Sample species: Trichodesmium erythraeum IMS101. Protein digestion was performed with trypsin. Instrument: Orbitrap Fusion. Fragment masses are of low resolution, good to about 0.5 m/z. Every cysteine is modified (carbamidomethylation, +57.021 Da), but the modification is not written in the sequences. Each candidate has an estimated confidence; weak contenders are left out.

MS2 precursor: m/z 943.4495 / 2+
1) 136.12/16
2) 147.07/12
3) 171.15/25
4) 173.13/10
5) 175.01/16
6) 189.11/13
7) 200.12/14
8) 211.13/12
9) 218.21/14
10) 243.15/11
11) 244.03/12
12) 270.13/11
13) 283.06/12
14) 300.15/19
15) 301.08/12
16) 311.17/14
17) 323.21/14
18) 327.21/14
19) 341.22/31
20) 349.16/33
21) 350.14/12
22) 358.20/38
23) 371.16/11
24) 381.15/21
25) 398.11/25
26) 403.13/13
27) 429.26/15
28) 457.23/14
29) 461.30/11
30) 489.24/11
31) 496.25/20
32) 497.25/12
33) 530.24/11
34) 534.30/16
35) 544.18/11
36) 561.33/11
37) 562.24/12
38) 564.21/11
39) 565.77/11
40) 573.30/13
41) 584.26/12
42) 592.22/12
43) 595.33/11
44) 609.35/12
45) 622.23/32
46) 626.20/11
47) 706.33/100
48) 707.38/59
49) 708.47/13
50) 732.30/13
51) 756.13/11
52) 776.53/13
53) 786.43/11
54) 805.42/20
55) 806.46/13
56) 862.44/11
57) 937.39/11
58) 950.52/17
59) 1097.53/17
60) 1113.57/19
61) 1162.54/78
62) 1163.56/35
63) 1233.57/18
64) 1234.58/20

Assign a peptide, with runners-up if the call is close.
NGQDFNNFSGVPLFMAK
Confidence: 99%

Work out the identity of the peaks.
147.07 (y1); 218.21 (y2); 349.16 (y3); 496.25 (y4); 609.35 (y5); 706.33 (y6); 805.42 (y7); 862.44 (y8); 300.15 (b3); 562.24 (b5); 937.39 (b8); 200.12 (y2-18); 283.06 (b3-17); 398.11 (b4-17); 544.18 (b5-18); 1162.54 (b11-18); 534.30 (a5); 707.38 (y6 iso1); 806.46 (y7 iso1); 1163.56 (b11-18 iso1)

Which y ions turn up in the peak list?
y1, y2, y3, y4, y5, y6, y7 and y8.

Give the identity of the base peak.
The ion at m/z 706.33 is y6, corresponding to the last 6 residues (PLFMAK), charge 1+.

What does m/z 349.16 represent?
m/z 349.16 is assigned as y3, that is, the last 3 residues (MAK), charge 1+.